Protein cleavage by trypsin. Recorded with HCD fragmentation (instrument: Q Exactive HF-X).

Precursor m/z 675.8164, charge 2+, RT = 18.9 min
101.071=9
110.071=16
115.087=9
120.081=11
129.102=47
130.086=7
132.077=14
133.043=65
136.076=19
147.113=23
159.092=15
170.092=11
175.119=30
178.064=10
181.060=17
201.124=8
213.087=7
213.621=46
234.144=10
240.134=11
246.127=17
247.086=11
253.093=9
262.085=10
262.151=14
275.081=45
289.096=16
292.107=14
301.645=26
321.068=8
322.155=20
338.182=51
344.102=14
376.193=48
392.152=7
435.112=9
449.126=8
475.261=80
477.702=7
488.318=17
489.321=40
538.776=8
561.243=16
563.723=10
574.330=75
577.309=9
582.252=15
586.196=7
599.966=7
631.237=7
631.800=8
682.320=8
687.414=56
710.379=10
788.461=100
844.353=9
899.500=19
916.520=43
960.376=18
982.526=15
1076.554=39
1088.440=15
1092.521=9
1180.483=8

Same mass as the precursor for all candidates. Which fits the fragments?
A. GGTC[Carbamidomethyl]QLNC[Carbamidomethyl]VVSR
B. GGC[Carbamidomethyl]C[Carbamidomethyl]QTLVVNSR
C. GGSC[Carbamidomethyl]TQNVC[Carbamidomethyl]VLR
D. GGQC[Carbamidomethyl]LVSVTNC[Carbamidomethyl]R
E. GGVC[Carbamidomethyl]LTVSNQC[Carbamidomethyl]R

B - GGC[Carbamidomethyl]C[Carbamidomethyl]QTLVVNSR.

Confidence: 0.99
Interpreted peaks:
  175.119 y1
  262.151 y2
  376.193 y3
  475.261 y4
  574.330 y5
  687.414 y6
  788.461 y7
  916.520 y8
  1076.554 y9
  538.776 y9^2+
  275.081 b3
  435.112 b4
  899.500 y8-NH3
  247.086 a3
  289.096 internal-C[Carbamidomethyl]Q
  321.068 internal-C[Carbamidomethyl]C[Carbamidomethyl]
  449.126 internal-C[Carbamidomethyl]C[Carbamidomethyl]Q
  101.071 immonium Q
  133.043 immonium C(cam)